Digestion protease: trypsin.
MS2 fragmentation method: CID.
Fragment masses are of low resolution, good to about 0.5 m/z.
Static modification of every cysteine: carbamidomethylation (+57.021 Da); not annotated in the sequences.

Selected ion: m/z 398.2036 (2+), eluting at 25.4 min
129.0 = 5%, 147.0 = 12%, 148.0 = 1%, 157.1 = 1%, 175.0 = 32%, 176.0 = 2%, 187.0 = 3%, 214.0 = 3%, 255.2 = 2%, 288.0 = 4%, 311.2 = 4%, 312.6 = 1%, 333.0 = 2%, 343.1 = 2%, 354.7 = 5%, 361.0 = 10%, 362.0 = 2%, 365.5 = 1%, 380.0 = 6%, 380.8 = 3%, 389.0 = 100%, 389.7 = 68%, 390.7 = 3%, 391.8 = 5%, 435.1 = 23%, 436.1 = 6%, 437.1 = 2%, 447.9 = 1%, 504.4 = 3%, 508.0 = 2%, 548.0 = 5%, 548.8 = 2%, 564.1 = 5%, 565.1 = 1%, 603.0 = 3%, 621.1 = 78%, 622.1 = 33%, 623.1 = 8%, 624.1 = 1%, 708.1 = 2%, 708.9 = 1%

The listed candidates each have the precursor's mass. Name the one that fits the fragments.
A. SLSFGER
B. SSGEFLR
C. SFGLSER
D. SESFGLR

B, SSGEFLR. b and y ions that find a matching peak: 8 for A, 10 for B, 5 for C and 6 for D.

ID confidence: near certain, 99%
Fragment ions: 389.0 = precursor-H2O(2+), 621.1 = y5 or b6, 175.0 = y1, 435.1 = y3, 147.0 = a2, 361.0 = b4, 436.1 = y3 13C, 564.1 = y4, 354.7 = y6(2+), 288.0 = y2, 214.0 = b3-H2O, 362.0 = b4 13C, 708.1 = y6, 508.0 = b5, 565.1 = y4 13C